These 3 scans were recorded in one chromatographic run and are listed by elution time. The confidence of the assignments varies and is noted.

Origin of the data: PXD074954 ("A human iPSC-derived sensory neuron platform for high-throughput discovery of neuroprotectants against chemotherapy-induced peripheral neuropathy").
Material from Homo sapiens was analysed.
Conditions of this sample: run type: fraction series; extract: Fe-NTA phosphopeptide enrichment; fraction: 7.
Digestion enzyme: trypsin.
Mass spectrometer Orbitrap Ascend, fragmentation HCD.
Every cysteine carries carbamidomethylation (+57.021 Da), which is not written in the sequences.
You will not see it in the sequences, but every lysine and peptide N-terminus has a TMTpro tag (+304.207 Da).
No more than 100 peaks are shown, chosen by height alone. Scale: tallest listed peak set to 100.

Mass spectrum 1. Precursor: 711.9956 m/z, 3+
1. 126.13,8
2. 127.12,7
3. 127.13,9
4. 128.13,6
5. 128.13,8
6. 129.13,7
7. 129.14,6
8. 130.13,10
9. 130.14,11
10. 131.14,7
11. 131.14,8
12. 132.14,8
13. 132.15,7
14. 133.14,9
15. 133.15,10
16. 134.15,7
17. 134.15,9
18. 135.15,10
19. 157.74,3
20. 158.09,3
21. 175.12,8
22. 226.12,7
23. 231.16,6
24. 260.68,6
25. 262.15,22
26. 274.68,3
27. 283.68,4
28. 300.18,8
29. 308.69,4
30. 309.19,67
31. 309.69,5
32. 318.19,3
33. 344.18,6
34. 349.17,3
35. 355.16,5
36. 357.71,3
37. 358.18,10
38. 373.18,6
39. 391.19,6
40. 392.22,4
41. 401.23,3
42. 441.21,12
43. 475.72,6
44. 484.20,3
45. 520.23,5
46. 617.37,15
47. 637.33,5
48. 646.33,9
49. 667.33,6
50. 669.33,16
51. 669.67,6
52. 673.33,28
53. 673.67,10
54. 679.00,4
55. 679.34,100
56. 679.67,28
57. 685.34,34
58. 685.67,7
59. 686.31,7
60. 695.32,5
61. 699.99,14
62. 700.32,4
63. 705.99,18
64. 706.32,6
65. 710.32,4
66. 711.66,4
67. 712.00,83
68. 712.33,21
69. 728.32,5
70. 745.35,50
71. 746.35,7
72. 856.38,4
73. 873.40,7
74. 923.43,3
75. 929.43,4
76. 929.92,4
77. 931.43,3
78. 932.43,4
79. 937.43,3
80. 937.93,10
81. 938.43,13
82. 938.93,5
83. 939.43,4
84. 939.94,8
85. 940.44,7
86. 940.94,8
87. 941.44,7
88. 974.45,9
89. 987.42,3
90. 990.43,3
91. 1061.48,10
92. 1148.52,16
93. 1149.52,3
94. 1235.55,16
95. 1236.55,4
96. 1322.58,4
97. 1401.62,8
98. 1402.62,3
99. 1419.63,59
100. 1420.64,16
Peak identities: 175.12 = y1 +R, 262.15 = y2 +S, 391.19 = y3 +E, 520.23 = y4 +E, 745.35 = y6 +PQ, 373.18 = y6²⁺, 873.40 = y7 +Q, 974.45 = y8 +T, 1061.48 = y9 +S, 1148.52 = y10 +S, 1235.55 = y11 +S, 1322.58 = y12 +S, 1419.63 = y13 +P, 710.32 = y13²⁺, 231.16 = b1²⁺ +R, 274.68 = b2²⁺ +S, 358.18 = b3²⁺ +S[Phospho], 695.32 = b10²⁺, 158.09 = y1-NH3, 728.32 = y6-NH3, 856.38 = y7-NH3, 1401.62 = y13-H2O, 617.37 = b3-H3PO4, 309.19 = b3-H3PO4²⁺, 349.17 = b3-H2O²⁺, 357.71 = b4-H3PO4²⁺, 401.23 = b5-H3PO4²⁺, 441.21 = b5-H2O²⁺, 646.33 = b10-H3PO4²⁺, 686.31 = b10-H2O²⁺, 679.34 = p-H3PO4³⁺, 705.99 = p-H2O³⁺, 712.00 = p³⁺, 226.12 = int(QP), 355.16 = int(PQE), 484.20 = int(PQEE), 126.13 = tag reporter, 127.12 = tag reporter, 127.13 = tag reporter, 128.13 = tag reporter, 128.13 = tag reporter, 129.13 = tag reporter, 129.14 = tag reporter, 130.13 = tag reporter, 130.14 = tag reporter, 131.14 = tag reporter, 131.14 = tag reporter, 132.14 = tag reporter, 132.15 = tag reporter, 133.14 = tag reporter, 133.15 = tag reporter, 134.15 = tag reporter, 134.15 = tag reporter, 135.15 = tag reporter, 309.69 = b3-H3PO4²⁺ iso1, 679.67 = p-H3PO4³⁺ iso1, 706.32 = p-H2O³⁺ iso1, 712.33 = p³⁺ iso1, 746.35 = y6 iso1, 1149.52 = y10 iso1, 1236.55 = y11 iso1, 1402.62 = y13-H2O iso1, 1420.64 = y13 iso1
Match: RSS[Phospho]PSSSSTQPQEESR
Posterior probability: 98%

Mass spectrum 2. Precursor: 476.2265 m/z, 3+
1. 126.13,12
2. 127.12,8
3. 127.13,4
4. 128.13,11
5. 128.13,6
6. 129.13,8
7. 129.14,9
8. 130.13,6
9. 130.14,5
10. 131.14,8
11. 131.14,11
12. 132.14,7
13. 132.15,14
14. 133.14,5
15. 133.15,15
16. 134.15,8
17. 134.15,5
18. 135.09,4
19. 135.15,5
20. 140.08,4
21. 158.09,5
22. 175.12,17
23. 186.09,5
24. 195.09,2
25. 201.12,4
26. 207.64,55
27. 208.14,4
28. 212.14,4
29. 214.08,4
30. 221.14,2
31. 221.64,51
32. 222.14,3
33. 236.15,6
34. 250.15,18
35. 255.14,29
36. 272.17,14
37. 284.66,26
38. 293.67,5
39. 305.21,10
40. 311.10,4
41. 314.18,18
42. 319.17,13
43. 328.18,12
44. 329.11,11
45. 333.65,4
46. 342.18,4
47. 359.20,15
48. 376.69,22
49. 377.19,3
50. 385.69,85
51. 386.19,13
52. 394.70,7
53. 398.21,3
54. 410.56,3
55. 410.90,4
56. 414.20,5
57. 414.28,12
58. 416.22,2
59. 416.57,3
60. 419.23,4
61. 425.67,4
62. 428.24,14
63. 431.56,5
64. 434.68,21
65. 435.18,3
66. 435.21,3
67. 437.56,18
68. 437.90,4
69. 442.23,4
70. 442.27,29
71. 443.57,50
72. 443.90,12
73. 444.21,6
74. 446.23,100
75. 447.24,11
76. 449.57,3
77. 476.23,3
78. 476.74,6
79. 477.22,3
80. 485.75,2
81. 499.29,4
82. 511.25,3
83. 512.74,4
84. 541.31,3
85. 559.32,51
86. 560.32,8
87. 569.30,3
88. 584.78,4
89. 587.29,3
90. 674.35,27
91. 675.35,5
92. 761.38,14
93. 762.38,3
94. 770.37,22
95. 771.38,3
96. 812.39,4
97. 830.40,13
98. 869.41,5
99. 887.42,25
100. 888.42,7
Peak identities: 175.12 = y1 +R, 272.17 = y2 +P, 359.20 = y3 +S, 446.23 = y4 +S, 559.32 = y5 +I, 674.35 = y6 +D, 761.38 = y7 +S, 442.27 = b1 +H, 221.64 = b1²⁺, 499.29 = b2 +G, 250.15 = b2²⁺, 333.65 = b3²⁺ +S[Phospho], 434.68 = b5²⁺ +SD, 158.09 = y1-NH3, 255.14 = y2-NH3, 342.18 = y3-NH3, 541.31 = y5-H2O, 830.40 = y8-H3PO4, 887.42 = y9-H3PO4, 444.21 = y9-H3PO4²⁺, 284.66 = b3-H3PO4²⁺, 328.18 = b4-H3PO4²⁺, 770.37 = b5-H3PO4, 385.69 = b5-H3PO4²⁺, 425.67 = b5-H2O²⁺, 442.23 = b6-H3PO4²⁺, 485.75 = b7-H3PO4²⁺, 414.28 = a1, 443.57 = p-H3PO4³⁺, 476.23 = p³⁺, 201.12 = int(IS), 305.21 = whole tag, 126.13 = tag reporter, 127.12 = tag reporter, 127.13 = tag reporter, 128.13 = tag reporter, 128.13 = tag reporter, 129.13 = tag reporter, 129.14 = tag reporter, 130.13 = tag reporter, 130.14 = tag reporter, 131.14 = tag reporter, 131.14 = tag reporter, 132.14 = tag reporter, 132.15 = tag reporter, 133.14 = tag reporter, 133.15 = tag reporter, 134.15 = tag reporter, 134.15 = tag reporter, 135.15 = tag reporter, 222.14 = b1²⁺ iso1, 386.19 = b5-H3PO4²⁺ iso1, 435.18 = b5²⁺ iso1, 443.90 = p-H3PO4³⁺ iso1, 447.24 = y4 iso1, 560.32 = y5 iso1, 675.35 = y6 iso1, 762.38 = y7 iso1, 771.38 = b5-H3PO4 iso1, 888.42 = y9-H3PO4 iso1
Match: HGS[Phospho]SDISSPR
Posterior probability: 95%

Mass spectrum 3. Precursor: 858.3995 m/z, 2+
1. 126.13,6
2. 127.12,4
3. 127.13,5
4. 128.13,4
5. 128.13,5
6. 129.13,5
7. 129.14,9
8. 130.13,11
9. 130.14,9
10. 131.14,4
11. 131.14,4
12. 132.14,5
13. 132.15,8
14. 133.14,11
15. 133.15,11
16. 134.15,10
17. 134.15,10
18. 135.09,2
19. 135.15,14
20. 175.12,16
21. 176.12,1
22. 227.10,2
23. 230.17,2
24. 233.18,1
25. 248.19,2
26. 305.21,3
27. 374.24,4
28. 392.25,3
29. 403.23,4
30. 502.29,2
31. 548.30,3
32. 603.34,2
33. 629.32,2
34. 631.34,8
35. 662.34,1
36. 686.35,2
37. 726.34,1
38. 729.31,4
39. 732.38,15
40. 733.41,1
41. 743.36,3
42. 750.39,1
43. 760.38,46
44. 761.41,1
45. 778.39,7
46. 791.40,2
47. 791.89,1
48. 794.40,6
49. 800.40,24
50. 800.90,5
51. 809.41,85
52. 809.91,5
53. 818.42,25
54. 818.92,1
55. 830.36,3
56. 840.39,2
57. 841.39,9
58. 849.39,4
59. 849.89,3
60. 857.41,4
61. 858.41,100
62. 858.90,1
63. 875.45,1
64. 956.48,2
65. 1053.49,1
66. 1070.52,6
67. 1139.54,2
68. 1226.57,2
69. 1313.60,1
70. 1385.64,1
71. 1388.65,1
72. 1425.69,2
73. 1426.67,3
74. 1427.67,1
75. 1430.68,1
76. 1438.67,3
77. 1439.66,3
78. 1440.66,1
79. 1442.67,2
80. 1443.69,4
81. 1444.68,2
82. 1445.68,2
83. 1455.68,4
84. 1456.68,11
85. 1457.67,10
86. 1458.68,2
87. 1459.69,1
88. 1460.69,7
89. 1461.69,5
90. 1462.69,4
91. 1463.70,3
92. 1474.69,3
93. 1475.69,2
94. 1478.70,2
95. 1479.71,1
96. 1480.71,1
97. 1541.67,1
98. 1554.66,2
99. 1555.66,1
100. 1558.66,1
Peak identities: 175.12 = y1 +R, 403.23 = y3 +LD, 629.32 = y5 +PE, 686.35 = y6 +G, 743.36 = y7 +G, 956.48 = y9 +VN, 1070.52 = y10 +N, 392.25 = b1 +S, 1541.67 = b12, 726.34 = y7-NH3, 840.39 = y8-NH3, 1053.49 = y10-NH3, 1139.54 = y11-H3PO4, 1226.57 = y12-H3PO4, 548.30 = b3-H3PO4, 662.34 = b4-H3PO4, 761.41 = b5-H3PO4, 875.45 = b6-H3PO4, 809.41 = p-H3PO4²⁺, 849.39 = p-H2O²⁺, 227.10 = int(PE), 305.21 = whole tag, 126.13 = tag reporter, 127.12 = tag reporter, 127.13 = tag reporter, 128.13 = tag reporter, 128.13 = tag reporter, 129.13 = tag reporter, 129.14 = tag reporter, 130.13 = tag reporter, 130.14 = tag reporter, 131.14 = tag reporter, 131.14 = tag reporter, 132.14 = tag reporter, 132.15 = tag reporter, 133.14 = tag reporter, 133.15 = tag reporter, 134.15 = tag reporter, 134.15 = tag reporter, 135.15 = tag reporter, 176.12 = y1 iso1, 809.91 = p-H3PO4²⁺ iso1
Match: SSS[Phospho]NVNGGPELDR
Posterior probability: 75%
Alternatives: SS[Phospho]SNVNGGPELDR (20%)